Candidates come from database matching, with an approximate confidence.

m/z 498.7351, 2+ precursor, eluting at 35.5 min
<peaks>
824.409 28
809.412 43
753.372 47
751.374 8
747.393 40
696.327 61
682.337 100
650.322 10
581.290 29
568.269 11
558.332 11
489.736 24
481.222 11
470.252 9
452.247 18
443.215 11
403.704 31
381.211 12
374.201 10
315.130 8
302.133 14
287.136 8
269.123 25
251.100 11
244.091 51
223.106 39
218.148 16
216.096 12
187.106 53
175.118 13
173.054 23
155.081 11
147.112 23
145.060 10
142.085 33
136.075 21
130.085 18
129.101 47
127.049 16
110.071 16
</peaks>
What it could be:
  GDAATEAYAK: near certain
PTMs: none; Calculated mass: 995.4560 Da; Explained intensity: 53%; Order not shown by the fragments: G1-D2
Labelled peaks: y1 (147.112), y2 (218.148), y3 (381.211), y4 (452.247), y5 (581.290), y6 (682.337), y7 (753.372), y8 (824.409), b2 (173.054), b3 (244.091), b4 (315.130), y1-H2O (129.101), y1-NH3 (130.085), y8-H2O(2+) (403.704), a2 (145.060), a3 (216.096), a4 (287.136), int. ATE (302.133), Imm-Y (136.075)

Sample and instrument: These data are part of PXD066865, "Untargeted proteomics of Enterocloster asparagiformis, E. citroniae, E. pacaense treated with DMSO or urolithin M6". Experimental condition: material: cell lysate; treatment: vehicle (DMSO); time: 4 h. The proteins were cleaved with trypsin. Data acquired on Orbitrap Fusion.